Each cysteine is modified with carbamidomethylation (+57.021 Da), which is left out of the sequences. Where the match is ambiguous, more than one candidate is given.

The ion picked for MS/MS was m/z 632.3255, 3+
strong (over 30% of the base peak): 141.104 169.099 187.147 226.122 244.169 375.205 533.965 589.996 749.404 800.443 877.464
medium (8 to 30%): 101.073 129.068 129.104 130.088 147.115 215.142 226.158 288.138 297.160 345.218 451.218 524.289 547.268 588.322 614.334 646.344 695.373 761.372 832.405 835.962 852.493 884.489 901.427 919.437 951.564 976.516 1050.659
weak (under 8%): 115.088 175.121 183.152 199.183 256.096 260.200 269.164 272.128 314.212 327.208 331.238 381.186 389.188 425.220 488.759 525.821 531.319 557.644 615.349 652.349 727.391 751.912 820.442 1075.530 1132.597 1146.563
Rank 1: REFNVDASVGAPQVSYR (confidence 99%)
Modified residues: none
Molecular formula: C82H127N25O27
Matched intensity: 31%
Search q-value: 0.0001
Neutral mass: 1893.955 Da
Peak identities:
ion	m/z
y1	175.121
y3	425.220
y4	524.289
y5	652.349
y6	749.404
y6^2	375.205
y7	820.442
y8	877.464
b4	547.268
b5	646.344
b6	761.372
b6^2	381.186
b7	832.405
b8	919.437
b10	1075.530
b11	1146.563
b8-H2O	901.427
b8-H2O^2	451.218
internal-GAP	226.122
internal-APQ	297.160
imm(Q)	101.073

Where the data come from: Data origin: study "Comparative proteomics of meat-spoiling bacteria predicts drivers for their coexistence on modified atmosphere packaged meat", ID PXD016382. Sample details: material: bacterial cells; medium: meat simulation medium; time: exponential growth phase. enzyme=trypsin. Recorded with HCD fragmentation (instrument: Q Exactive HF-X).